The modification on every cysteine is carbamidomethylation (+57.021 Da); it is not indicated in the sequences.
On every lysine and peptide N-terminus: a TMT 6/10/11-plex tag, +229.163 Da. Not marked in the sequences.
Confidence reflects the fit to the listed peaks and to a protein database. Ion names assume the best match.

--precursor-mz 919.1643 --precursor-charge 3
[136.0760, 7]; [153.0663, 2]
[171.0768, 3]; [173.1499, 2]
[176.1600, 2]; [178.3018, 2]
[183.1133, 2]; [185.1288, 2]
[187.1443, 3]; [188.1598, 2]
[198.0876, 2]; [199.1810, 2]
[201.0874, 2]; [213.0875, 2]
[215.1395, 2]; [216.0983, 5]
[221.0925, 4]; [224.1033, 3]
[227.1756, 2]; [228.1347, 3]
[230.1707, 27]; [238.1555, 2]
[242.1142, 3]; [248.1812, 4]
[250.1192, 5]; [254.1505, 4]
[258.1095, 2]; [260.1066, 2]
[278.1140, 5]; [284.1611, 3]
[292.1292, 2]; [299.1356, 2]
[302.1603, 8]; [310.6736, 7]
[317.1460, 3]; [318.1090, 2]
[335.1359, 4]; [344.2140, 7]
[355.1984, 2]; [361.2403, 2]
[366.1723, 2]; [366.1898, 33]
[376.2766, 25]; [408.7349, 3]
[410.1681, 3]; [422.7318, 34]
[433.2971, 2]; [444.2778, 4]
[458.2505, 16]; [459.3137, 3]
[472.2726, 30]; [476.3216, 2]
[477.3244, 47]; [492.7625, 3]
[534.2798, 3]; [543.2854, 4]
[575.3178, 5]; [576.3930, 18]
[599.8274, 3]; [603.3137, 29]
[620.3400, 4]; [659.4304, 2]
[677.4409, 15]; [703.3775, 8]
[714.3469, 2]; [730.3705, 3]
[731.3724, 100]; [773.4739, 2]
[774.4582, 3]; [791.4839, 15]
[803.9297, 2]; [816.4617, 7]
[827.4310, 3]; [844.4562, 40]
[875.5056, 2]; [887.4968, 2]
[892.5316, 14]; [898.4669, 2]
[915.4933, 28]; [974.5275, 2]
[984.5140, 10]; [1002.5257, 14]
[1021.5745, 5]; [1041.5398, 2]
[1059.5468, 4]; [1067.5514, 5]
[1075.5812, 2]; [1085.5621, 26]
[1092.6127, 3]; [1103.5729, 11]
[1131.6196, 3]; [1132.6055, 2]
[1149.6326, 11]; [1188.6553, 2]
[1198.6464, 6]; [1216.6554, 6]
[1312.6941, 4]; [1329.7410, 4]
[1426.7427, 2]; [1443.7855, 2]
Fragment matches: 136.0760 imm(Y), 185.1288 internal-IA, 187.1443 internal-TL-CO, 198.0876 internal-TN-H2O, 199.1810 internal-LL-CO, 201.0874 internal-AE, 215.1395 internal-TL, 216.0983 internal-TN, 221.0925 internal-YG, 227.1756 internal-LL, 228.1347 internal-LN, 230.1707 tag ion, 250.1192 internal-NY-CO, 258.1095 internal-GAE, 260.1066 internal-QM, 278.1140 internal-NY, 292.1292 internal-YGA, 299.1356 internal-TNT-H2O, 317.1460 internal-TNT, 335.1359 internal-NYG, 344.2140 b1, 376.2766 y1, 444.2778 a2, 459.3137 y2-H2O, 472.2726 b2, 477.3244 y2, 575.3178 y9^2, 576.3930 y3, 603.3137 b3, 659.4304 y4-H2O, 677.4409 y4, 703.3775 a4, 714.3469 b4-NH3, 731.3724 b4, 773.4739 y5-H2O, 774.4582 y5-NH3, 791.4839 y5, 816.4617 a5, 827.4310 b5-NH3, 844.4562 b5, 875.5056 y6-NH3, 887.4968 a6, 892.5316 y6, 898.4669 b6-NH3, 915.4933 b6, 974.5275 a7, 984.5140 b7-H2O, 1002.5257 b7, 1021.5745 y7, 1075.5812 y8-NH3, 1085.5621 b8-H2O, 1092.6127 y8, 1103.5729 b8, 1131.6196 y9-H2O, 1132.6055 y9-NH3, 1149.6326 y9, 1188.6553 a9, 1198.6464 b9-H2O, 1216.6554 b9, 1312.6941 y10, 1329.7410 b10, 1426.7427 y11, 1443.7855 b11
Proposed peptides:
1. NQMQIASTLLNYGAETNTVTK [confident]
PTMs: only the fixed ones
Molecular formula: C113[13C]8H201N29[15N]2O39S
Bonds covered: 20 of 20
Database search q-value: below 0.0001
Species: Mus musculus
Neutral mass: 2754.471 Da
Residues the ladder does not order: none

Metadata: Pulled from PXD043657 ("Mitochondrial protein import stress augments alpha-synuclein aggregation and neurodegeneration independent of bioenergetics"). The sample under study is from Mus musculus. Recorded for this sample: material: spinal cord, Triton X-100 insoluble fraction; extract: 0.5% Triton X-100 insoluble fraction. Protease used: trypsin. The measurements were made on Orbitrap Fusion Lumos.